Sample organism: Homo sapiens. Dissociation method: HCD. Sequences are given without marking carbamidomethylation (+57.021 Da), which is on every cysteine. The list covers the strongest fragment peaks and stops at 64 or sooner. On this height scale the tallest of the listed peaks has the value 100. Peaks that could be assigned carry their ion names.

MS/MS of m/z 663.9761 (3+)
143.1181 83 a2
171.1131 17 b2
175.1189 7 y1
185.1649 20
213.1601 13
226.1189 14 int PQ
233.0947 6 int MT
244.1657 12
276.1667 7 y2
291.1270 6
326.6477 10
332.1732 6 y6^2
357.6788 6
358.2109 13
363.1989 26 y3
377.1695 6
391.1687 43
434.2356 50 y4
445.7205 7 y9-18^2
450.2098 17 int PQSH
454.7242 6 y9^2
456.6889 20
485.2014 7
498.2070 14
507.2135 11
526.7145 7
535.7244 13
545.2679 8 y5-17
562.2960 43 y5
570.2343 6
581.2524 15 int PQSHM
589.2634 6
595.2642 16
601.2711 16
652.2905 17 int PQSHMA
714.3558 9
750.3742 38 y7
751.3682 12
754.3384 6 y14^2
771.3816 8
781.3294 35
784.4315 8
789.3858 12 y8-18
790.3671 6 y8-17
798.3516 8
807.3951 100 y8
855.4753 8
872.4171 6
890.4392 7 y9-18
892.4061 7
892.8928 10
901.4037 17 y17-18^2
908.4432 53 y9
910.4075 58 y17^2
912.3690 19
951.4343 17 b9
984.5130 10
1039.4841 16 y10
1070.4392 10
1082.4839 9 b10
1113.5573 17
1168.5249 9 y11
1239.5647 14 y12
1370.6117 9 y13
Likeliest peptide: GIPQSHMAEMTGSTQASTR (confident, 99%)
Elemental formula: C79H132N26O30S2 | Monoisotopic mass: 1988.9044 Da | Mass error: +1.0 ppm | Protein match: Fanconi anemia group M protein (FANCM, Q8IYD8) | Position in protein: 159-177 | Taxon: Homo sapiens | Measured neutral mass: 1988.906 Da | Residues the ladder does not order: G1-I2, P3-S5